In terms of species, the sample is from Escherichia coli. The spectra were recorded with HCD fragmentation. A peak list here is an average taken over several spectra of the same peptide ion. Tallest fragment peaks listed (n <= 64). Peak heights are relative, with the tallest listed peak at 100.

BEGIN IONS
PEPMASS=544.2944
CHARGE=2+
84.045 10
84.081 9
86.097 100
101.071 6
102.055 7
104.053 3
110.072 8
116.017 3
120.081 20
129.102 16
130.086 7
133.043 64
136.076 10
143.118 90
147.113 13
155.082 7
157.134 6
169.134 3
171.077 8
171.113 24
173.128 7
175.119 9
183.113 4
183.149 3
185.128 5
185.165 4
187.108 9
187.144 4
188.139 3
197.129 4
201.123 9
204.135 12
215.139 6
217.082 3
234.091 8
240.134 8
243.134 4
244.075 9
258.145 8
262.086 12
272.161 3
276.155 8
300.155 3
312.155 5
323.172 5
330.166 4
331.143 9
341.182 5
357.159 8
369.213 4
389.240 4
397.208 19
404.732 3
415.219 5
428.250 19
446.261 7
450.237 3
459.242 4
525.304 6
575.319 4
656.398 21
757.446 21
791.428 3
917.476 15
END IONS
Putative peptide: GLC(+57.02)TLPGLEK (near certain)
PTMs: carbamidomethylation on C3
Molecular formula: C47H82N12O15S
Matched intensity: 75%
From protein: Riboflavin biosynthesis protein RibD (ribD, P25539)
Residues whose order the peaks leave open: G1-L2
Peak identities: y1 = 147.113, y2 = 276.155, y3 = 389.240, y4 = 446.261, y5++ = 272.161, y6 = 656.398, y7 = 757.446, y8 = 917.476, y8++ = 459.242, b2 = 171.113, b3 = 331.143, y1-H2O = 129.102, y1-NH3 = 130.086, y2-H2O = 258.145, y4-H2O = 428.250, y5-H2O = 525.304, y8-H2O++ = 450.237, a2 = 143.118, internal-PG = 155.082, internal-TL-CO = 187.144, internal-TL-H2O = 197.129, internal-TL = 215.139, internal-C(+57.02)T-CO = 234.091, internal-LE = 243.134, internal-C(+57.02)T-H2O = 244.075, internal-C(+57.02)T = 262.086, internal-GLE = 300.155, internal-TLPG = 369.213, internal-PGLE = 397.208, imm E-H2O = 84.045, imm K-NH3 = 84.081, imm L/I = 86.097, imm E = 102.055, imm C(cam) = 133.043